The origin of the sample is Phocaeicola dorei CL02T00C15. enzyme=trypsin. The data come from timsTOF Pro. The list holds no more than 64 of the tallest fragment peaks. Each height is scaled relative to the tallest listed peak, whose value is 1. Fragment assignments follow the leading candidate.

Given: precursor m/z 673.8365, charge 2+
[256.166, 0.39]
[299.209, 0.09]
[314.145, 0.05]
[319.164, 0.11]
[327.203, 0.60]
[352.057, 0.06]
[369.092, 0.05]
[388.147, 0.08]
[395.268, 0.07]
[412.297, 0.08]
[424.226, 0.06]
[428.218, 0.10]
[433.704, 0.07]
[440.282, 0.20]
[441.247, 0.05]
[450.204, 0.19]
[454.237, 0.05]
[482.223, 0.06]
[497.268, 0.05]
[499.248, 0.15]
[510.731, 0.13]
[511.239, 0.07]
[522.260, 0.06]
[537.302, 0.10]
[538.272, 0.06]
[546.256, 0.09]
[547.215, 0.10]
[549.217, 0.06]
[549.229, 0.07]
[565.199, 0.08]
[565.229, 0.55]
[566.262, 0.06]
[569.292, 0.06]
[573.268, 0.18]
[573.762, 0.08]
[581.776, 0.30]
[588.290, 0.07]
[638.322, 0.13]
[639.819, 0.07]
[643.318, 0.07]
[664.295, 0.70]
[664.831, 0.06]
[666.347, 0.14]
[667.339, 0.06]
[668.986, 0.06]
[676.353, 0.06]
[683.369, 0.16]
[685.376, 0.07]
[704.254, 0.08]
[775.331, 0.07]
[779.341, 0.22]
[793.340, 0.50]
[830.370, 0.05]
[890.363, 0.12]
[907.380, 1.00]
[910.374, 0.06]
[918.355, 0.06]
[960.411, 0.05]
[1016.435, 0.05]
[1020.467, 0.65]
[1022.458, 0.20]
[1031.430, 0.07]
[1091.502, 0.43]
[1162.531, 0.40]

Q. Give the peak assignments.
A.
907.380,y8
664.295,y6
1020.467,y9
327.203,b4
565.229,y5
793.340,y7
1091.502,y10
1162.531,y11
256.166,b3
581.776,y11++
440.282,b5
450.204,y4
573.268,y11-NH3++
683.369,b7
666.347,b7-NH3
638.322,y12++
510.731,y9++
890.363,y8-NH3
319.164,y3
537.302,b6-NH3
547.215,y5-H2O
299.209,a4
546.256,y10++
775.331,y7-H2O
664.831,p-H2O++

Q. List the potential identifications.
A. AIAALNEVDMDGK
Confidence: 99%

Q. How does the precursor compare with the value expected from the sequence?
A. The mass error is +2.7 ppm, as the calculated m/z is 673.8347.

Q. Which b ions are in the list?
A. b3, b4, b5 and b7.

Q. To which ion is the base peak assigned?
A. mz=907.380; ion=y8; description=the last 8 residues (NEVDMDGK), charge 1+